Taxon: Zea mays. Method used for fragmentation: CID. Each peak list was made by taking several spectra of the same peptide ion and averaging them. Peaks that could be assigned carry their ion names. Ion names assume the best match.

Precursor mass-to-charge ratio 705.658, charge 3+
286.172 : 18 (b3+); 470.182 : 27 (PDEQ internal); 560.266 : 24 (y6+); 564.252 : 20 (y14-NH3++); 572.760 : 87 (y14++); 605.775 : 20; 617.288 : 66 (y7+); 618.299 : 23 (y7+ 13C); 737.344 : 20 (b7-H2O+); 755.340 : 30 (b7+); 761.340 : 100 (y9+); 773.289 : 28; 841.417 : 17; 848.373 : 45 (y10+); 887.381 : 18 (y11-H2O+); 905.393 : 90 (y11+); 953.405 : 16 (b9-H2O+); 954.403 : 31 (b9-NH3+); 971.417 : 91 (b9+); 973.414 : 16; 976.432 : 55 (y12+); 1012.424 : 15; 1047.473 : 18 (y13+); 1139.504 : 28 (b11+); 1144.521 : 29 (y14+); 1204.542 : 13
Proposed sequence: VVSPDEQSEPAAGSGSGSGSGPR
Estimated probability: 90%
Alternative assignments: -
Modifications: none | Chemical formula: C84H135N27O37 | Monoisotopic mass: 2113.9512 Da | Matched intensity: 88% | Bond coverage: 10 of 22